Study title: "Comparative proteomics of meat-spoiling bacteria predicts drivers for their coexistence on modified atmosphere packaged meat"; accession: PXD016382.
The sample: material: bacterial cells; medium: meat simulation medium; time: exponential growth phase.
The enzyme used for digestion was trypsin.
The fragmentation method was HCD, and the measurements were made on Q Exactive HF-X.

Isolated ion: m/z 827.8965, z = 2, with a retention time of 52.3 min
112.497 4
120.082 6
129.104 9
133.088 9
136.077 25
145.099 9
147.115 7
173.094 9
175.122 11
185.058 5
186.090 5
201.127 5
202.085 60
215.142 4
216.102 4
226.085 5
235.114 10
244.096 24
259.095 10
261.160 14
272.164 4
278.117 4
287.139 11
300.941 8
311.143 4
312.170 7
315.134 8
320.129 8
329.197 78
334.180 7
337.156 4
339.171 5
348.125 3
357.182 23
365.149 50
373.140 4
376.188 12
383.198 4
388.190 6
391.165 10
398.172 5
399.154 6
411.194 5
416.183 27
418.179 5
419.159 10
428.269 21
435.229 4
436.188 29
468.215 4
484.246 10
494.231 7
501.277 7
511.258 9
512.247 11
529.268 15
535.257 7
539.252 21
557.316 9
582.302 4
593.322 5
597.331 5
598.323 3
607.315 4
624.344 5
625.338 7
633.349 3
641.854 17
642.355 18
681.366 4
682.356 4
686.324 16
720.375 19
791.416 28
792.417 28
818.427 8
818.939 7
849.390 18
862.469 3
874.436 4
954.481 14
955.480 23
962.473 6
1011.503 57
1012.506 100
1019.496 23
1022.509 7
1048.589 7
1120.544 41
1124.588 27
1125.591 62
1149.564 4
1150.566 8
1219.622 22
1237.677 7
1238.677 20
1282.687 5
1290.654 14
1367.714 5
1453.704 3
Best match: SNYAVTGLYFYDNK
Estimated confidence: 0.90
Monoisotopic mass: 1653.7675 Da
Error: +6.6 ppm
Matched intensity: 31%
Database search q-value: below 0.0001
Measured neutral mass: 1653.778 Da
Residues the ladder does not order: S1-N2
Peak annotations:
ion	m/z
F immonium	120.082
y1-H2O	129.104
Y immonium	136.077
y1	147.115
b2-NH3	185.058
b2	202.085
y2	261.160
int AVT	272.164
int YAV	334.180
a3	337.156
b3-NH3	348.125
b3	365.149
y3	376.188
b4-H2O	418.179
b4-NH3	419.159
int YAVT	435.229
b4	436.188
b5	535.257
y4	539.252
y5	686.324
y6	849.390
y7	962.473
y8	1019.496
y9	1120.544
y10	1219.622
y11	1290.654
y12	1453.704
Further peaks fit a co-eluting peptide: TANELLGYAYEVPGR, charge 2, m/z 826.94; its peaks: b2 173.094, y1 175.122, b3 287.139, y3 329.197, b4 416.183, y4 428.269, b5 529.268, b6 642.355, y6 720.375, y7 791.416, y8 954.481, y9 1011.503, y10 1124.588, y11 1237.677